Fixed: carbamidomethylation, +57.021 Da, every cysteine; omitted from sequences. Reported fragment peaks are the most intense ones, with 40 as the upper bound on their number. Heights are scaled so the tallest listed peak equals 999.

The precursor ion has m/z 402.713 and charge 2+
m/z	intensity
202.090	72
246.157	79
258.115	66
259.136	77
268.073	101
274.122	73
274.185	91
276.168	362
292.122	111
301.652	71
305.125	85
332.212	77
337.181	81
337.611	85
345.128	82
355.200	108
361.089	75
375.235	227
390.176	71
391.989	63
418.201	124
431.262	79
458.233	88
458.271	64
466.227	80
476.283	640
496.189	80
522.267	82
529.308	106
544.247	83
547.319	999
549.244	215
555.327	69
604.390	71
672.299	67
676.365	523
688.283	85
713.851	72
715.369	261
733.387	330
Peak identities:
276.168,y2 +TR
375.235,y3 +V
476.283,y4 +T
547.319,y5 +A
676.365,y6 +E
733.387,y7 +G
259.136,y2-NH3
458.271,y4-H2O
529.308,y5-H2O
715.369,y7-H2O
Top candidate: AGEATVTR
Confidence in the match: almost certain
Alternative assignments: none
Modified residues: none
Chemical formula: C32H57N11O13
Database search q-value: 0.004
Protein: aminomethyltransferase (gcvT, A0A0H3CD57)
Protein positions: 139-146
Measured neutral mass: 803.411 Da
Peptide ends: one end was not made by the enzyme
Residues the ladder does not order: T7-R8

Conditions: Organism: Caulobacter vibrioides NA1000. Recorded for this sample: strain: NA1000; material: whole cells. Protein digestion was performed with trypsin. Mass spectrometer used: timsTOF Pro.